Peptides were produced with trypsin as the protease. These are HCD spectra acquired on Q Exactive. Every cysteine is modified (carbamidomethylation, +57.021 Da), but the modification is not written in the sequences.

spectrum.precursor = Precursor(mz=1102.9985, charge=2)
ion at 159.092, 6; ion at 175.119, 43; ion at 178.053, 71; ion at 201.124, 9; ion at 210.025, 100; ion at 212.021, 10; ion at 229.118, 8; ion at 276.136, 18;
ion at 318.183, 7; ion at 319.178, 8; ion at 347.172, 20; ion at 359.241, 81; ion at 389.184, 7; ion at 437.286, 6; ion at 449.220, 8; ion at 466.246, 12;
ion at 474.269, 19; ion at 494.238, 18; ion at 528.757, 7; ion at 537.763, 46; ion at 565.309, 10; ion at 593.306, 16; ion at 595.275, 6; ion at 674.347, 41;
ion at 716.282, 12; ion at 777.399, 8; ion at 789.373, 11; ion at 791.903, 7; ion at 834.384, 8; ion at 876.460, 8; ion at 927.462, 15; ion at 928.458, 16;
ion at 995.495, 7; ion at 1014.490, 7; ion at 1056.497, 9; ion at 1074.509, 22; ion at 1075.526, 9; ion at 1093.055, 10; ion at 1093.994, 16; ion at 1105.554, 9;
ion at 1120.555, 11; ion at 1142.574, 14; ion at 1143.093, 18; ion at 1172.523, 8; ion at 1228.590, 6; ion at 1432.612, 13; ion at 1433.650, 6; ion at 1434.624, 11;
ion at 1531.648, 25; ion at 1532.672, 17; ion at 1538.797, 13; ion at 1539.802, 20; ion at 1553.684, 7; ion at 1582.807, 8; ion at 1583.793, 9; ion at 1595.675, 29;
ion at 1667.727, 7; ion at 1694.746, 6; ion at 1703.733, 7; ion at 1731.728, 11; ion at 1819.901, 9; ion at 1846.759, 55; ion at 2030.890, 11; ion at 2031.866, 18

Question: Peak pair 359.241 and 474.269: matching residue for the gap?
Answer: A gap of 115.028 fits aspartate (D), residue mass 115.027.

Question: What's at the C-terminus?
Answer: R (arginine).

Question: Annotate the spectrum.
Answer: y1+ = 175.119, b3+ = 276.136, internal AFV = 318.183, a4+ = 319.178, b4+ = 347.172, y3+ = 359.241, a5+ = 466.246, y4+ = 474.269, b5+ = 494.238, y9-H2O++ = 528.757, y9++ = 537.763, a6+ = 565.309, b6+ = 593.306, y10++ = 595.275, y6+ = 674.347, y7+ = 789.373, y8-H2O+ = 927.462, y8-NH3+ = 928.458, y9-H2O+ = 1056.497, y9+ = 1074.509, p-H2O++ = 1093.994, y10-NH3+ = 1172.523, y12-NH3+ = 1432.612, b13+ = 1531.648, y13-NH3+ = 1595.675, y14-NH3+ = 1694.746, a15+ = 1703.733, b15+ = 1731.728, b16+ = 1846.759, b18+ = 2030.890

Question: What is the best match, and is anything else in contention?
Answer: {"AGFAFVYMEDERDAEDAIR": "near certain, 99%"}

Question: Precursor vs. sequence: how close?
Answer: We calculate m/z 1102.9995, so the error is -0.9 ppm.